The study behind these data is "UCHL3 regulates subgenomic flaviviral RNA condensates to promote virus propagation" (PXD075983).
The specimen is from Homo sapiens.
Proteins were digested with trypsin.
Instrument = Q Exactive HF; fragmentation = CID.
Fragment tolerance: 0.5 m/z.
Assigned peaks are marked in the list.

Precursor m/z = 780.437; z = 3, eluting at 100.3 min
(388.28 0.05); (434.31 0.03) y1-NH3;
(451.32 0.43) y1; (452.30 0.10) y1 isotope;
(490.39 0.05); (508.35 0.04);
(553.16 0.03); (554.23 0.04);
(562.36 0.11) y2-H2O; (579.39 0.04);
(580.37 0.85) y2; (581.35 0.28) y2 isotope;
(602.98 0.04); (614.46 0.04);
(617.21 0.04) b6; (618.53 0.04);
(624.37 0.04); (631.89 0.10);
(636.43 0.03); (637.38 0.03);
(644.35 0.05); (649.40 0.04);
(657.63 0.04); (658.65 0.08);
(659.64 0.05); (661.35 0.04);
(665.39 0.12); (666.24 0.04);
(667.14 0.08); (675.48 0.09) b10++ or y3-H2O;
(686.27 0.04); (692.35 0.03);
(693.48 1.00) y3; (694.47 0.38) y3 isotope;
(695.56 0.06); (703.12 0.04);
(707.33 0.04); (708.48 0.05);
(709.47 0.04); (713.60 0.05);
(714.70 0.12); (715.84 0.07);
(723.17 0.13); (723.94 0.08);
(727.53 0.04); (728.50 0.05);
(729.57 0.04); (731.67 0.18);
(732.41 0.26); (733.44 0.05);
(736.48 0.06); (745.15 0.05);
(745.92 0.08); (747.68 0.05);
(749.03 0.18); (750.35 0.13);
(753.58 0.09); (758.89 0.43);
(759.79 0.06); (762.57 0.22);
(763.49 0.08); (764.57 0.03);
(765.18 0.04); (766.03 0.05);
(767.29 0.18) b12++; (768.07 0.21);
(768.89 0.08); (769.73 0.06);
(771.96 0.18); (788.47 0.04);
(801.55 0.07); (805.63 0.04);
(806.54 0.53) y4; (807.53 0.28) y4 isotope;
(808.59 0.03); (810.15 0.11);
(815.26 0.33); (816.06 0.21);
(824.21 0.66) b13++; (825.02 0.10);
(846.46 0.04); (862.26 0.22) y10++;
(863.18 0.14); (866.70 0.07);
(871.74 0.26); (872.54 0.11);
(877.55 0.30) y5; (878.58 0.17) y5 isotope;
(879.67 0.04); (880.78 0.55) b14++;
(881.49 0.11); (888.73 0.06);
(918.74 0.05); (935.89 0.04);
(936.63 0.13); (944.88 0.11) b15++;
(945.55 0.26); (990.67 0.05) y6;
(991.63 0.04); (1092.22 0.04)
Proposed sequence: SEDDGIGK[TMTpro]ENLAILEK[TMTpro]
Probability: 0.99
Calculated monoisotopic mass: 2338.2877 Da
Explained intensity: 48%
Bonds covered: 7 of 15
Protein: Ubiquitin-conjugating enzyme E2 Q1 (UBE2Q1, Q7Z7E8)
Position in protein: 217-232
Species: Homo sapiens
Observed mass: 2338.289 Da
Order not fixed by the main ion series: S1-I6, G7-N10